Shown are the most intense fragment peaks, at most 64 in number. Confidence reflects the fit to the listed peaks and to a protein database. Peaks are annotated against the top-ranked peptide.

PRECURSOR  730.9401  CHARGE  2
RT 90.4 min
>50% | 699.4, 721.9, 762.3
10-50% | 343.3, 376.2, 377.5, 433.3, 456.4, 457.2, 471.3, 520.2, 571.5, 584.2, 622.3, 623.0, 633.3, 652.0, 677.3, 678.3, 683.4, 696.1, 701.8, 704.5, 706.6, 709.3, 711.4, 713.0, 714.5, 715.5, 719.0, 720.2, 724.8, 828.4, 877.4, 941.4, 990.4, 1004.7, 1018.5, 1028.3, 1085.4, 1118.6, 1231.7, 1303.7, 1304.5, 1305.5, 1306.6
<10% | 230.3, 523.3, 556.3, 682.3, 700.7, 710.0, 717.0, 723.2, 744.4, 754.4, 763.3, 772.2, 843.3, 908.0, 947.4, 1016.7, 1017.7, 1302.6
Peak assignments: y1 +K[TMT6plex] at 376.2; y2 +G at 433.3; y3 +S at 520.2; y4 +L at 633.3; y5 +E at 762.3; y6 +D at 877.4; y7 +I at 990.4; y8 +Q at 1118.6; b1 +[TMT6plex]-L at 343.3; b2 +Q at 471.3; b3 +I at 584.2; b4 +D at 699.4; b5 +E at 828.4; b6 +L at 941.4; b7 +S at 1028.3; b8 +G at 1085.4; y5-H2O at 744.4; b4-NH3 at 682.3; a3 at 556.3; precursor-H2O++ at 721.9; y5 iso1 at 763.3
Leading candidate: [TMT6plex]-LQIDELSGK[TMT6plex] (high, 99%)
Modifications: a TMT 6/10/11-plex tag on the N-terminus and a TMT 6/10/11-plex tag on K9
Monoisotopic mass: 1459.8652 Da
Mass error: +0.3 ppm
Share of listed intensity explained: 52%
Backbone bonds with an ion: 8 of 8
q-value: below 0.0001

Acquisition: organism=Mus musculus. Digested with trypsin. Method used for fragmentation: CID. Fragment m/z values are accurate only to about 0.5.